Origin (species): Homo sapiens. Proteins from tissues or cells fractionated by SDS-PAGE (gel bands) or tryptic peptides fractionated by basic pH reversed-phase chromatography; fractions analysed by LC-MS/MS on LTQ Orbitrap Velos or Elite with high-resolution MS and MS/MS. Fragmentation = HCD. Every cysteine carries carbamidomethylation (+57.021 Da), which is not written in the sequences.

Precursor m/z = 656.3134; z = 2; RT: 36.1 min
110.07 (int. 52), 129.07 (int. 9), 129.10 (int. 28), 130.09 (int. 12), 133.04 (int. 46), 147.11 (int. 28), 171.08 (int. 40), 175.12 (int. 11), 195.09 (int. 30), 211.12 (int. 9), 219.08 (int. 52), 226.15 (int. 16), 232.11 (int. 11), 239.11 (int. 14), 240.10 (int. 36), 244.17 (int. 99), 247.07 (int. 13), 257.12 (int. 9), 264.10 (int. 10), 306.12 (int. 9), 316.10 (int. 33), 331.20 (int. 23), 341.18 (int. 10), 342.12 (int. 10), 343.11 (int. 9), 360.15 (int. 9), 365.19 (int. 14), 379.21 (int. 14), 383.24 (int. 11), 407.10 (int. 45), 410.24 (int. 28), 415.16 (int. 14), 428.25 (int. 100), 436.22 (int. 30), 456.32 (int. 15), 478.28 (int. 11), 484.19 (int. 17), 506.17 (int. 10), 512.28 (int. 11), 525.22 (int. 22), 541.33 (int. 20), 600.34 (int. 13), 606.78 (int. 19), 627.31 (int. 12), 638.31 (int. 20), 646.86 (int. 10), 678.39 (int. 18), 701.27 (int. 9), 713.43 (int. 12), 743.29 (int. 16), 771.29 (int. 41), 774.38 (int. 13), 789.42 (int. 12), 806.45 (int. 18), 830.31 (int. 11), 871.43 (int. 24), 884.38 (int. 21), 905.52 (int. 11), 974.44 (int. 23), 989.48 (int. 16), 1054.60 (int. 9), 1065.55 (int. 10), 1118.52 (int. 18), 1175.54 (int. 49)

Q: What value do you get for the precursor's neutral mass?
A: Neutral mass: 1310.612 Da; formula: (m/z − 1.00728) × 2.

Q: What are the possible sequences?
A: DMCVQHIPSPK, 99%

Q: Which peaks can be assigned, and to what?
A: 110.07 = imm H, 129.10 = y1-H2O, 130.09 = y1-NH3, 133.04 = imm C(cam), 147.11 = y1, 219.08 = a2, 226.15 = y2-H2O, 244.17 = y2, 247.07 = b2, 331.20 = y3, 365.19 = int VQH, 379.21 = int QHI, 407.10 = b3, 410.24 = y4-H2O, 428.25 = y4, 478.28 = int VQHI, 506.17 = b4, 525.22 = int CVQH, 541.33 = y5, 678.39 = y6, 743.29 = a6, 771.29 = b6, 789.42 = y7-NH3, 806.45 = y7, 884.38 = b7, 905.52 = y8, 1065.55 = y9

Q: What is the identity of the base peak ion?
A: Identity of m/z 428.25: y4 - the last 4 residues (PSPK), charge 1+.

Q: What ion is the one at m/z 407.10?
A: mz=407.10; ion=b3; description=the first 3 residues (DMC), charge 1+

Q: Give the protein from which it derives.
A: 116 kDa U5 small nuclear ribonucleoprotein component (EFTUD2, Q15029), residues 432 to 442.